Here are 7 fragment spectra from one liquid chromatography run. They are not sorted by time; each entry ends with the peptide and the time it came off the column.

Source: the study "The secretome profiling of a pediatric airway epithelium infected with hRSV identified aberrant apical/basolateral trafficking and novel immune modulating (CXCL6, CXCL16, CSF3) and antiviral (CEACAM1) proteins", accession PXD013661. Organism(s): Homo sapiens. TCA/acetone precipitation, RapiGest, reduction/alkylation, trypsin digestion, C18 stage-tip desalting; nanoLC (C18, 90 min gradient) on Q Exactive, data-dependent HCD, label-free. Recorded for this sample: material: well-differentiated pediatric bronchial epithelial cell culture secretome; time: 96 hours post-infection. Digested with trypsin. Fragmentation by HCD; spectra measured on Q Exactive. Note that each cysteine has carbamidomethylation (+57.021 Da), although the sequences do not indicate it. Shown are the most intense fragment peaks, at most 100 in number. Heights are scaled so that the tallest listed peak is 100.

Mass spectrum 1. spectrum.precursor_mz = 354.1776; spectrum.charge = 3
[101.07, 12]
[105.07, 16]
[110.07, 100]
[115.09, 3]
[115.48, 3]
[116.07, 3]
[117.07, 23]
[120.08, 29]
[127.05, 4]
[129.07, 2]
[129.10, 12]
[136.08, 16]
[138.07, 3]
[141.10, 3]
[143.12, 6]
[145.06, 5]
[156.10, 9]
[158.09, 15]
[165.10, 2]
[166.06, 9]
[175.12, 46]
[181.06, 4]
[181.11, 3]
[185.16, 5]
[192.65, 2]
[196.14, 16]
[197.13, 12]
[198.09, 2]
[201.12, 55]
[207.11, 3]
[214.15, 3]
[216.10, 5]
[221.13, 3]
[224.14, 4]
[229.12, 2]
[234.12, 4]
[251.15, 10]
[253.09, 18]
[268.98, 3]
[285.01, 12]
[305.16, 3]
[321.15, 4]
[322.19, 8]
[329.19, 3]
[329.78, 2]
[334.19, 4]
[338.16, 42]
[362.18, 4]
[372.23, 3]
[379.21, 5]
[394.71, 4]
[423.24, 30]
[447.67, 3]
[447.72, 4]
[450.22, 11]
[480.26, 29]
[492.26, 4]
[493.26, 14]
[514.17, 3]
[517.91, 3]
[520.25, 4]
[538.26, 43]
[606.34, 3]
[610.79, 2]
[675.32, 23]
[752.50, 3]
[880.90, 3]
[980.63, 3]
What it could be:
1. GSQLHDTFR 0.99
Marked peaks:
y1: 175.12
y2: 322.19
y3: 423.24
y4: 538.26
y5: 675.32
y5^2: 338.16
y6^2: 394.71
b2: 145.06
y1-NH3: 158.09
y2-NH3: 305.16
y4-H2O: 520.25
y7-NH3^2: 450.22
b2-H2O: 127.05
a2: 117.07
internal SQ-H2O: 198.09
internal SQ: 216.10
internal LH: 251.15
internal HD: 253.09
internal QLH: 379.21
immonium Q: 101.07
immonium H: 110.07
immonium F: 120.08
Recorded at 30.3 min

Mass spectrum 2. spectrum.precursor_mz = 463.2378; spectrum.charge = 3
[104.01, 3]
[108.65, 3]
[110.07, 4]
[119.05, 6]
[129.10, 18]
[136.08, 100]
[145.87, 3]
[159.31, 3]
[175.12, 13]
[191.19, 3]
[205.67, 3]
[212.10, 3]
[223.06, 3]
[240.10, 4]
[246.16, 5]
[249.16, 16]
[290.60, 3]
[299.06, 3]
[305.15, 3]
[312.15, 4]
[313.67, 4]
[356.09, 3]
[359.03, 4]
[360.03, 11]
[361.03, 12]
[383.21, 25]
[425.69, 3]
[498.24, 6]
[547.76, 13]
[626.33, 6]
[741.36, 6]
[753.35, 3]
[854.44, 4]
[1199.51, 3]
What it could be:
1. YLQELDKDHAR 0.99
Marked peaks:
y1: 175.12
y2: 246.16
y3: 383.21
y4: 498.24
y5: 626.33
y5^2: 313.67
y6: 741.36
y7: 854.44
y5-NH3^2: 305.15
y9-NH3^2: 547.76
a2: 249.16
immonium H: 110.07
immonium Y: 136.08
Recorded at 33.5 min

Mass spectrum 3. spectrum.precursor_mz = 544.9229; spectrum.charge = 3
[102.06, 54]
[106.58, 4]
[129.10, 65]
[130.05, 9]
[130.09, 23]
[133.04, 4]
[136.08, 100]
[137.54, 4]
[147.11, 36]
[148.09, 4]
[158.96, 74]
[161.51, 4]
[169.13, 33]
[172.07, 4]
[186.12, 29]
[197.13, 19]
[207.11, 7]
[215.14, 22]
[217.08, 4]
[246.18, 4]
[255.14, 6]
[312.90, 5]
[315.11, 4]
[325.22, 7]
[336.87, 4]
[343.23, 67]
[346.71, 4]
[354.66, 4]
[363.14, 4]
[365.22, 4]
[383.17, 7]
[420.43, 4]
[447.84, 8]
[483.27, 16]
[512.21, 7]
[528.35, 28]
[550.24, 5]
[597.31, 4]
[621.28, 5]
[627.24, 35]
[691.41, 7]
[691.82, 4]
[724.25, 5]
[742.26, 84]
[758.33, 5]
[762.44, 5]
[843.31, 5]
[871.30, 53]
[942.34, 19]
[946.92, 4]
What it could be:
1. (-17.03)-QRDEDDEAYGKPVK 0.99
Marked peaks:
y1: 147.11
y2: 246.18
y3: 343.23
y5: 528.35
y6: 691.41
y7: 762.44
b3: 383.17
b4: 512.21
b5: 627.24
b6: 742.26
b7: 871.30
b8: 942.34
y1-H2O: 129.10
y1-NH3: 130.09
y3-H2O: 325.22
b6-H2O: 724.25
a7: 843.31
internal PV-CO: 169.13
internal GK: 186.12
internal PV: 197.13
immonium E: 102.06
immonium Y: 136.08
Recorded at 27.2 min

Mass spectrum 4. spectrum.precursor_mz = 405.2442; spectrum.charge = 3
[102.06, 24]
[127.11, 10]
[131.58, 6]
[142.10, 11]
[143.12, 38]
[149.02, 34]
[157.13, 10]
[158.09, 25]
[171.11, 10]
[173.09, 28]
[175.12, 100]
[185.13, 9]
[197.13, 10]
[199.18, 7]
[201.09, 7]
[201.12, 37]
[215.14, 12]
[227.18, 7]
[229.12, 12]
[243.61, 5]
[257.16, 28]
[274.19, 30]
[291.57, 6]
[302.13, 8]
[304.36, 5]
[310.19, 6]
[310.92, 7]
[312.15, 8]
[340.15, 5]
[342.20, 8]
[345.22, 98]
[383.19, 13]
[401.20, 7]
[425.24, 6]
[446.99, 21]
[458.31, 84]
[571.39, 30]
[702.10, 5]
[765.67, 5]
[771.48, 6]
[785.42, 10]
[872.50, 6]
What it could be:
1. LDITAEILAVR 0.99
Marked peaks:
y1: 175.12
y2: 274.19
y3: 345.22
y4: 458.31
y5: 571.39
b2: 229.12
b3: 342.20
y1-NH3: 158.09
y2-NH3: 257.16
b4-H2O: 425.24
a2: 201.12
internal AV-CO: 143.12
internal LA-CO: 157.13
internal AV: 171.11
internal TA: 173.09
internal LA: 185.13
internal IT-H2O: 197.13
internal IL-CO: 199.18
internal AE: 201.09
internal IT: 215.14
internal IL: 227.18
internal TAE: 302.13
immonium E: 102.06
Recorded at 66.8 min

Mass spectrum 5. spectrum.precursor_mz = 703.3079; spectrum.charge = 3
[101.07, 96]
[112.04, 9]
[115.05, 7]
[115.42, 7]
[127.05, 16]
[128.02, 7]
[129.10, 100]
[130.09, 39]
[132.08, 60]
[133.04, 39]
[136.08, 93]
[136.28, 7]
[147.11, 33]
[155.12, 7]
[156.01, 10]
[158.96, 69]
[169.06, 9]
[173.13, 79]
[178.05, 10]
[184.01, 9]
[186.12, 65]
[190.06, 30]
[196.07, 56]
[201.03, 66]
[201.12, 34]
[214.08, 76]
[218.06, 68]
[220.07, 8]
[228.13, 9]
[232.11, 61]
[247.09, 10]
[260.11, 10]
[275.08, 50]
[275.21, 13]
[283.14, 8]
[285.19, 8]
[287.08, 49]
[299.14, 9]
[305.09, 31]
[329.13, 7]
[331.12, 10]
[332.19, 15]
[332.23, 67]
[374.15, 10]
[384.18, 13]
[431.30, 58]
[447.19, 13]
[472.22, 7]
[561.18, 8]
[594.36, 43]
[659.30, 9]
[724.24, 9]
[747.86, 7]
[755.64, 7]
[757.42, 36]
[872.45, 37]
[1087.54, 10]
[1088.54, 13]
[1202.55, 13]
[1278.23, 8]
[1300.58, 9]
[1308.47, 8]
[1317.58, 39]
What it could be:
1. GCSLNCVDDSQDYYVGKK 0.99
Marked peaks:
y1: 147.11
y2: 275.21
y3: 332.23
y4: 431.30
y5: 594.36
y6: 757.42
y7: 872.45
y9: 1087.54
y10: 1202.55
y11: 1317.58
y11^2: 659.30
b2: 218.06
b3: 305.09
y1-H2O: 129.10
y1-NH3: 130.09
y11-NH3: 1300.58
b3-H2O: 287.08
a2: 190.06
internal VGK: 285.19
internal DSQ: 331.12
internal NCV: 374.15
immonium Q: 101.07
immonium C(cam): 133.04
immonium Y: 136.08
y9 iso1: 1088.54
Recorded at 38.8 min

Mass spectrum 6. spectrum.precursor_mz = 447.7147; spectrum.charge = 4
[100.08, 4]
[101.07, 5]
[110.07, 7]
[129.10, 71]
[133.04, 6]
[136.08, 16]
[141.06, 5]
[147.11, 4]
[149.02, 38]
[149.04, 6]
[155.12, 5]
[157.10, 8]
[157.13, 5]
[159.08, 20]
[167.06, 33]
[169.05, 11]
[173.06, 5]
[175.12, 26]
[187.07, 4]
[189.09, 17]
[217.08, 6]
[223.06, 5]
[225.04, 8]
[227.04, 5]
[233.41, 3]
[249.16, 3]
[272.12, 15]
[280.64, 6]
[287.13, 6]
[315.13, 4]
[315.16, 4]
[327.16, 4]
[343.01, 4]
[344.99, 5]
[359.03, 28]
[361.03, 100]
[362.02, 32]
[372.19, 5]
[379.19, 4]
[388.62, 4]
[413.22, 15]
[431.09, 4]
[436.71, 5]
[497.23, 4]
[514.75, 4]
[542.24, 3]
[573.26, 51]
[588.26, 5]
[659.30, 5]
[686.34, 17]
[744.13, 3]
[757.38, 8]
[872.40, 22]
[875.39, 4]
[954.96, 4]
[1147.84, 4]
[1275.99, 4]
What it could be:
1. SEKDGAATGVDAICTHR 0.99
Marked peaks:
y1: 175.12
y3: 413.22
y4: 573.26
y4^2: 287.13
y5: 686.34
y6: 757.38
y6^2: 379.19
y7: 872.40
y7^2: 436.71
y9^2: 514.75
b2: 217.08
b6: 588.26
b7: 659.30
b3-H2O: 327.16
a2: 189.09
internal GVD: 272.12
internal DGAA: 315.13
internal KDGA: 372.19
immonium H: 110.07
immonium C(cam): 133.04
Recorded at 30.8 min

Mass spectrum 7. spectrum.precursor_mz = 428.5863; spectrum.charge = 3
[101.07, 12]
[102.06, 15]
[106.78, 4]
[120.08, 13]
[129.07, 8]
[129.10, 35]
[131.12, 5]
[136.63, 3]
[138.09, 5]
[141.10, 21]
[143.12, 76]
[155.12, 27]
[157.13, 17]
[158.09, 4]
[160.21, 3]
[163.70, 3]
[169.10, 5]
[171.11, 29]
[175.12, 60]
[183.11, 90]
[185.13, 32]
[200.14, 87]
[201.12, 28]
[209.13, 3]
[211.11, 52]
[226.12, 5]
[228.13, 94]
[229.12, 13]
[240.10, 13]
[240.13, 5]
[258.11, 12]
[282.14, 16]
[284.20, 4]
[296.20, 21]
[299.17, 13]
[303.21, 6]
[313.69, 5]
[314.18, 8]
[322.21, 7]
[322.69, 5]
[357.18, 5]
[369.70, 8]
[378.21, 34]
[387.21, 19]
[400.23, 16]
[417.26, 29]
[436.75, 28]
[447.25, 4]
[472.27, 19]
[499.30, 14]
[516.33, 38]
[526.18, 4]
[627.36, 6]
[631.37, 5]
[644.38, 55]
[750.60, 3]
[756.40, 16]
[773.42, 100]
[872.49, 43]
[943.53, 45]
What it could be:
1. LNIAVEQVNKR 0.99
Marked peaks:
y1: 175.12
y2: 303.21
y3: 417.26
y3^2: 209.13
y4: 516.33
y5: 644.38
y5^2: 322.69
y6: 773.42
y6^2: 387.21
y7: 872.49
y7^2: 436.75
y8: 943.53
y8^2: 472.27
b2: 228.13
y1-NH3: 158.09
y3-NH3: 400.23
y4-NH3: 499.30
y5-NH3: 627.36
y5-NH3^2: 314.18
y6-NH3: 756.40
y6-H2O^2: 378.21
b2-NH3: 211.11
a2: 200.14
internal AV-CO: 143.12
internal IA-CO: 157.13
internal AV: 171.11
internal IA: 185.13
internal VE-CO: 201.12
internal VE: 229.12
internal EQ-H2O: 240.10
internal EQ: 258.11
internal IAV: 284.20
internal NIA: 299.17
internal VEQ: 357.18
immonium Q: 101.07
immonium E: 102.06
Recorded at 35.8 min